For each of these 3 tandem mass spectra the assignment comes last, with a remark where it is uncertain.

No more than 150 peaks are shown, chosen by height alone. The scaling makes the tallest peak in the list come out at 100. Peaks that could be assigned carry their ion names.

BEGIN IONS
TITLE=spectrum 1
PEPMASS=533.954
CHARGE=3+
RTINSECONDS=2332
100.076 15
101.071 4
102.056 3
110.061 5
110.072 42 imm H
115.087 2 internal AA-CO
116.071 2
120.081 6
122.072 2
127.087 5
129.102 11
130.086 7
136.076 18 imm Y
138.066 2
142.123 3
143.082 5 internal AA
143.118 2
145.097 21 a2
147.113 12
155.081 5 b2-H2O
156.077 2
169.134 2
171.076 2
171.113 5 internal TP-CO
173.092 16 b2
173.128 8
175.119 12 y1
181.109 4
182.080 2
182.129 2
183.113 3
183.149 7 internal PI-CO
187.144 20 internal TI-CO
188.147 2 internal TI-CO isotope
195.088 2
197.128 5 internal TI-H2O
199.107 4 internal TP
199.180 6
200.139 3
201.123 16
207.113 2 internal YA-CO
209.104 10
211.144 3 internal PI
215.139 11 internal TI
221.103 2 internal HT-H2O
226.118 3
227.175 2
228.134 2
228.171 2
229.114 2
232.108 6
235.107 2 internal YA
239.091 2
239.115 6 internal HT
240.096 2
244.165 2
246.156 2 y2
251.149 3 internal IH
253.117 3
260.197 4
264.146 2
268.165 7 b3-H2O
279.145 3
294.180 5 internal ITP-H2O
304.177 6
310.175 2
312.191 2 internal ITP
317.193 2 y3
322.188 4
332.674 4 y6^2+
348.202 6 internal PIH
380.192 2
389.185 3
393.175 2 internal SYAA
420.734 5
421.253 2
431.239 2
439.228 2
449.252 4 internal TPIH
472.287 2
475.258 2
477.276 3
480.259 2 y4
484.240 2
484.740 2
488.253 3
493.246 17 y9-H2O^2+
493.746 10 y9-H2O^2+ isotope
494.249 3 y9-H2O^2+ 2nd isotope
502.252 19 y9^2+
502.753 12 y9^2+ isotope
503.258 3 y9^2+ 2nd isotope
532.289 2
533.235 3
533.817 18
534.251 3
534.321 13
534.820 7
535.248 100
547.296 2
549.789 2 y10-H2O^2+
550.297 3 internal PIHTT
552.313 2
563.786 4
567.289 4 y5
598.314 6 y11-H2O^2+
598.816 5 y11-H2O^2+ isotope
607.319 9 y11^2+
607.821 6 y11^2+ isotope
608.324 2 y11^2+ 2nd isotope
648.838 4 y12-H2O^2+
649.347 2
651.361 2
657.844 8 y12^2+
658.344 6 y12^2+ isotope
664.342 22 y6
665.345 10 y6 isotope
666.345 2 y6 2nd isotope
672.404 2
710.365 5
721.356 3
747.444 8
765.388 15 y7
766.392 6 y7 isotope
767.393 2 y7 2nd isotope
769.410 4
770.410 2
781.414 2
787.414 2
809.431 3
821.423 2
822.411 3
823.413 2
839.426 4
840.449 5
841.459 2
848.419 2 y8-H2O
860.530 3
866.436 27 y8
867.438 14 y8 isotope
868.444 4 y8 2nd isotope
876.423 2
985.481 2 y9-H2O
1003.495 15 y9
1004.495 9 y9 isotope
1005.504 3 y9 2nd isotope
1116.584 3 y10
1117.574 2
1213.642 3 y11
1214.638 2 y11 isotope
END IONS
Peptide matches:
1. ATITPIHTTPSYAAR, 99%

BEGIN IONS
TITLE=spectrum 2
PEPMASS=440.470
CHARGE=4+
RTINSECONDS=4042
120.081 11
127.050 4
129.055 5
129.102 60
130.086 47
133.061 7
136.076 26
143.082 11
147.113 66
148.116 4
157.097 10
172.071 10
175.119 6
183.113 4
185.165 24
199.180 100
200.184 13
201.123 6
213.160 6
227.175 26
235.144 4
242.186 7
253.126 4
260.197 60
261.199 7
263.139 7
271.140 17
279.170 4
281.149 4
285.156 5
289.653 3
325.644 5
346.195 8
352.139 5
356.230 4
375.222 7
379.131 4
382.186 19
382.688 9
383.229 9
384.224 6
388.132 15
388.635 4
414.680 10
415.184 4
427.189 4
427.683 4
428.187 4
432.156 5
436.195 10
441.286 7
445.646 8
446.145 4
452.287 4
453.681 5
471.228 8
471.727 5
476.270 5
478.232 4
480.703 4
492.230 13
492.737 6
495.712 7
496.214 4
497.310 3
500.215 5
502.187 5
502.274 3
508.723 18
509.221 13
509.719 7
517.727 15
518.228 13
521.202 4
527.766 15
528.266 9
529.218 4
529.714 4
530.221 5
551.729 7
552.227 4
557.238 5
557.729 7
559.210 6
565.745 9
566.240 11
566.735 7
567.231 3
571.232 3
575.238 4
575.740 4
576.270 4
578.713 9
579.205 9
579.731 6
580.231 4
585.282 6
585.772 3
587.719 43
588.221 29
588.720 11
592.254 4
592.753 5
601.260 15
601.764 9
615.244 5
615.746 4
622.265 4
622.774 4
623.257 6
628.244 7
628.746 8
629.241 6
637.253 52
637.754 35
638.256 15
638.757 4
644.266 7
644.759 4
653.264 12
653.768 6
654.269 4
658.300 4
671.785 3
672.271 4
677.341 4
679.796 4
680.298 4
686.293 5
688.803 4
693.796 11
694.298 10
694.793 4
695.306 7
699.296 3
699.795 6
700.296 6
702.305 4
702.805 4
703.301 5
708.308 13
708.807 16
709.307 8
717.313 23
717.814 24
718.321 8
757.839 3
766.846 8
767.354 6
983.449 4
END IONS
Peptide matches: no confident match

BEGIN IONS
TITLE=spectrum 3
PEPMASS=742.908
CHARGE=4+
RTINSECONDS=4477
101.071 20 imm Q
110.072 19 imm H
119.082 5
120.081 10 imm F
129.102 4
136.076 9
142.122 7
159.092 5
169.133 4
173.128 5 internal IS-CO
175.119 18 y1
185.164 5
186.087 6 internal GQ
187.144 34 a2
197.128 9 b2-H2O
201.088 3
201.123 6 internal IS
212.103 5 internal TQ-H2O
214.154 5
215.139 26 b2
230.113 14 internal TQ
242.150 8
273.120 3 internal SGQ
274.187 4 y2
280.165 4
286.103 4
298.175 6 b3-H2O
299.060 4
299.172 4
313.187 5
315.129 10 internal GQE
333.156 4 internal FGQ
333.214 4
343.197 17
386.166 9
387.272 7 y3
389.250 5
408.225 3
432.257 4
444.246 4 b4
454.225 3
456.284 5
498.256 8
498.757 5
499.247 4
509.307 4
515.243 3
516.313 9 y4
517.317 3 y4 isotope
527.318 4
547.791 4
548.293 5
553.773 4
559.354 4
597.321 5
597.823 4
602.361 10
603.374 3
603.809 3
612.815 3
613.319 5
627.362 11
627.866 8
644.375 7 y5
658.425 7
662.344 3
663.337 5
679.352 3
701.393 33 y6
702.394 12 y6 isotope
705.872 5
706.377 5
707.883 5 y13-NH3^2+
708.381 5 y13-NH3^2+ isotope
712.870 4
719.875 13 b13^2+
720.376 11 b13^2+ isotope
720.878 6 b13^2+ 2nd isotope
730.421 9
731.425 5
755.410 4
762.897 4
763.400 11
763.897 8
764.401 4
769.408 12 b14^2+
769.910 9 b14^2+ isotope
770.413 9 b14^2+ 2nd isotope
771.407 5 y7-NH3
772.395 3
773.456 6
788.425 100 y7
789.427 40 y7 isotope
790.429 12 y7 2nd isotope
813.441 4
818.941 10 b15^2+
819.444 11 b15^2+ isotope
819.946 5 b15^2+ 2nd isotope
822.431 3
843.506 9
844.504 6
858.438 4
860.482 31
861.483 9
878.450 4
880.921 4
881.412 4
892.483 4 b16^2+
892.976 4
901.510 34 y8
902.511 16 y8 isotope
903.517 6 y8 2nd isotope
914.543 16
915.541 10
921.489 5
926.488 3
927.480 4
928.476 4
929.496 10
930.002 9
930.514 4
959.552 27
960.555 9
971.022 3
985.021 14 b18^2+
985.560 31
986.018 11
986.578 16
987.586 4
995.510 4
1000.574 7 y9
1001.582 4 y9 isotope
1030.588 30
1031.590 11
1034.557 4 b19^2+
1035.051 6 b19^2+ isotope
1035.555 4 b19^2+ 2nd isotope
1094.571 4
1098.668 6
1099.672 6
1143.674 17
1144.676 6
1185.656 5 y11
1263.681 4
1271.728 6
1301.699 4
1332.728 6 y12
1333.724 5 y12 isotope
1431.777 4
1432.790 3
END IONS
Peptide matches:
1. ITTQPAPHLDNIHVVFGQVISGQELVR, 99%

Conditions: Sample: Drosophila melanogaster. Digested with trypsin. Measured on Q Exactive (HCD).